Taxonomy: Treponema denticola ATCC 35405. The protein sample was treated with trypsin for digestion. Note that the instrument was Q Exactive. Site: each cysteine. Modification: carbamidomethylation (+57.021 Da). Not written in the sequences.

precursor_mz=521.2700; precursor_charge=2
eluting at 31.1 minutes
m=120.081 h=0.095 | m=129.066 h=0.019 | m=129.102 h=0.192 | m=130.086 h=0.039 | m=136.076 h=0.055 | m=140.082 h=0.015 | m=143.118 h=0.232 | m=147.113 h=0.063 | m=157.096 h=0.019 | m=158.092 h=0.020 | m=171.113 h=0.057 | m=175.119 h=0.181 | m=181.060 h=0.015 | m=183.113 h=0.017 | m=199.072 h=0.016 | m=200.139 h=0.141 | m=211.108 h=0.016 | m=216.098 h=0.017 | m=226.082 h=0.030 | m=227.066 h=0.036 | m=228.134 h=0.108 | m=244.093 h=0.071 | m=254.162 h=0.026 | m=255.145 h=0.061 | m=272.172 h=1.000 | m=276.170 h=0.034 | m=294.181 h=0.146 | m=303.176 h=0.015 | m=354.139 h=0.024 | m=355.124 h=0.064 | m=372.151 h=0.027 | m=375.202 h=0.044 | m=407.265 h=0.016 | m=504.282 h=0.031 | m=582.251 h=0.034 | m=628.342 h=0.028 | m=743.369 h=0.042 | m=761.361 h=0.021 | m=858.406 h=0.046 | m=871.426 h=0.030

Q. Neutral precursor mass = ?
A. Using (m/z − 1.00728) × 2, the mass is 1040.525 Da.

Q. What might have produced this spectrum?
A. AVQDQIDPR
Estimated probability: 99%

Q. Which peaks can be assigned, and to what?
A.
mz,ion
272.172,y2
143.118,a2
175.119,y1
200.139,int. VQ-CO
228.134,int. VQ
244.093,int. QD
255.145,y2-NH3
171.113,b2
743.369,y6
871.426,y7
628.342,y5
372.151,int. QDQ
254.162,y2-H2O
158.092,y1-NH3
216.098,int. QD-CO